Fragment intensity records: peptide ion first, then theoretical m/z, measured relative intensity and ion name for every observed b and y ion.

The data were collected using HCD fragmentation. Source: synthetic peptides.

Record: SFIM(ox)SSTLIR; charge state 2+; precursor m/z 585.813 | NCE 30
175.119/12 "y1"
235.108/62 "b2"
288.203/5 "y2"
348.192/21 "b3"
401.287/6 "y3"
412.221/8 "y7++"
468.763/36 "y8++"
495.227/6 "b4"
502.335/10 "y4"
542.297/3 "y9++"
589.367/22 "y5"
676.399/100 "y6"
823.434/91 "y7"
936.518/36 "y8"

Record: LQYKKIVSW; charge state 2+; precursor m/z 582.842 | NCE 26
205.097/40 "y1"
242.150/96 "b2"
292.129/100 "y2"
391.198/7 "y3"
405.213/10 "b3"
437.281/7 "b7++"
462.271/18 "y7++"
480.797/26 "b8++"
504.282/2 "y4"
526.300/39 "y8++"
661.403/9 "b5"
760.472/23 "y6"
774.487/17 "b6"
873.556/51 "b7"
923.535/84 "y7"
960.588/17 "b8"
1051.594/2 "y8"

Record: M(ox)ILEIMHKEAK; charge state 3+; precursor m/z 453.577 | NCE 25
147.113/8 "y1"
218.150/18 "y2"
261.127/10 "b2"
306.677/6 "y5++"
372.197/4 "y6++"
374.211/6 "b3"
428.739/14 "y7++"
475.287/4 "y4"
493.260/24 "y8++"
549.802/100 "y9++"
606.344/16 "y10++"
612.346/14 "y5"
743.387/6 "y6"
856.471/6 "y7"

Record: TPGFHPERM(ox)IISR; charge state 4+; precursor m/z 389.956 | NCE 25
175.119/3 "y1"
199.108/2 "b2"
262.151/3 "y2"
270.632/2 "b5++"
339.855/27 "y8+++"
375.235/3 "y3"
385.541/10 "y9+++"
396.231/2 "y6++"
434.564/4 "y10+++"
453.571/29 "y11+++"
460.753/3 "y7++"
485.922/100 "y12+++"
488.319/1 "y4"
509.279/45 "y8++"
577.809/9 "y9++"
651.343/4 "y10++"
679.854/10 "y11++"

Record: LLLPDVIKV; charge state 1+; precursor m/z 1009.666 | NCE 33
227.175/79 "b2"
246.181/47 "y2"
340.259/27 "b3"
359.265/21 "y3"
458.334/19 "y4"
552.339/11 "b5"
573.361/4 "y5"
651.408/69 "b6"
670.413/100 "y6"
764.492/13 "b7"
783.497/21 "y7"

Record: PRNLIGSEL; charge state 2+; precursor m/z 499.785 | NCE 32
132.102/65 "y1"
241.148/9 "b4++"
254.161/12 "b2"
261.145/8 "y2"
297.690/4 "b5++"
326.200/5 "b6++"
348.177/3 "y3"
368.204/10 "b3"
369.716/6 "b7++"
405.198/7 "y4"
434.238/7 "b8++"
481.288/63 "b4"
518.282/3 "y5"
594.372/100 "b5"
651.394/63 "b6"
738.426/66 "b7"
867.468/97 "b8"
901.510/3 "y8"